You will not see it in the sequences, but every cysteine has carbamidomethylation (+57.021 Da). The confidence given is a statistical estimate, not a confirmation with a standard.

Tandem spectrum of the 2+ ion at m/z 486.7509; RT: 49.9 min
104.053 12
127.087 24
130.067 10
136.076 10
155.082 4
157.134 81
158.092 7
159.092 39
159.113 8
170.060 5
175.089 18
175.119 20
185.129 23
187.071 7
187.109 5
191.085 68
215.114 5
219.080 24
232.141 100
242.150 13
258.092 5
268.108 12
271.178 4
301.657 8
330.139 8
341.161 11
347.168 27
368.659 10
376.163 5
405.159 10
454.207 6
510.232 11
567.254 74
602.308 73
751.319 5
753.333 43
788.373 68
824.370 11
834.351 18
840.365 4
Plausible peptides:
#1 AIGEPCIGR 99%
Formula: C40H69N13O13S; Precursor mass error: +1.4 ppm; Intensity explained: 46%; Bond coverage: 5 of 8; Neutral mass: 971.487 Da; Termini: one end was not made by the enzyme
Identified fragments: 157.134 = a2, 158.092 = y1-NH3, 175.119 = y1, 185.129 = b2, 187.071 = int GE, 215.114 = y2-NH3, 232.141 = y2, 242.150 = b3, 258.092 = int PC, 301.657 = y5^2, 602.308 = y5, 788.373 = y7

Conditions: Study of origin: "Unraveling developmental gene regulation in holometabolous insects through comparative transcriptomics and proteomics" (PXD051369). This one is from Bombyx mori. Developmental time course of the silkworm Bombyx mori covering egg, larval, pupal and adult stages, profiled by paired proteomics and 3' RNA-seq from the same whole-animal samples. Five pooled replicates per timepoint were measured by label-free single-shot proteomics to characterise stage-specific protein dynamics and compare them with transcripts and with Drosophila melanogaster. Sample details: material: whole animal; time: egg, freshly laid (white); stage: egg. Protein cleavage by trypsin. Recorded with HCD fragmentation (instrument: Orbitrap Exploris 480).